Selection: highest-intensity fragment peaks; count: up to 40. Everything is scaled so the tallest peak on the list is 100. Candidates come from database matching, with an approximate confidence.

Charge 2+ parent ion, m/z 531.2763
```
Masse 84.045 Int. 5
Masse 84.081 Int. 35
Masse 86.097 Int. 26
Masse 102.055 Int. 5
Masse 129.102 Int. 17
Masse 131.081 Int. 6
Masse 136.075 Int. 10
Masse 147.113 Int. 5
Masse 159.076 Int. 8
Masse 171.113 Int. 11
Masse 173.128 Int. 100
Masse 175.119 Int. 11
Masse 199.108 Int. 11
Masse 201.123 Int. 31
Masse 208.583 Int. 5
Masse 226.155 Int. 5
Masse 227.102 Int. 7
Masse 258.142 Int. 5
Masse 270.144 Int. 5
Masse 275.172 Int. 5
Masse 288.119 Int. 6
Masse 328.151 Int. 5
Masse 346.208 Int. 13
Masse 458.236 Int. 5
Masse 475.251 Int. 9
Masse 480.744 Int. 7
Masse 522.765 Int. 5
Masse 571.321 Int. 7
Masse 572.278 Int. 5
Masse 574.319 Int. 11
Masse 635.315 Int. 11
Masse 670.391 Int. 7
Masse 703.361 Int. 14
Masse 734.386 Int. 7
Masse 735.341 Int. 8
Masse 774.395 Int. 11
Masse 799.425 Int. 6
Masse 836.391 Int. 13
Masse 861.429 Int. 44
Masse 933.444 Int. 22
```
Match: SLSAEVEAQK
P(correct): 0.99
Precursor error: -1.9 ppm | Matched intensity: 70% | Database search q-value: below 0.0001 | Species: Amycolatopsis mediterranei | Order taken from the database: S1-L2
Fragment matches: 84.045 [immonium E-H2O]; 84.081 [immonium K-NH3]; 86.097 [immonium L/I]; 102.055 [immonium E]; 129.102 [y1-H2O]; 131.081 [int SA-CO]; 147.113 [y1]; 159.076 [int SA]; 173.128 [a2]; 201.123 [b2]; 258.142 [y2-NH3]; 270.144 [b3-H2O]; 275.172 [y2]; 288.119 [int SAE]; 346.208 [y3]; 475.251 [y4]; 522.765 [p-NH3++]; 574.319 [y5]; 703.361 [y6]; 774.395 [y7]; 861.429 [y8]

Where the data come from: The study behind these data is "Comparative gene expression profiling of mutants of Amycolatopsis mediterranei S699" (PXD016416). The sample was obtained from Amycolatopsis mediterranei S699. Cells lysed in SDS/DTT buffer with heat-freeze cycles and bead beating, acetone/TCA precipitation, trypsin digestion (in-solution or in-gel), nanoLC C18 reversed-phase with data-dependent MS/MS on an Orbitrap. Proteolysis was carried out with trypsin. Measurements were performed with Q Exactive as the instrument.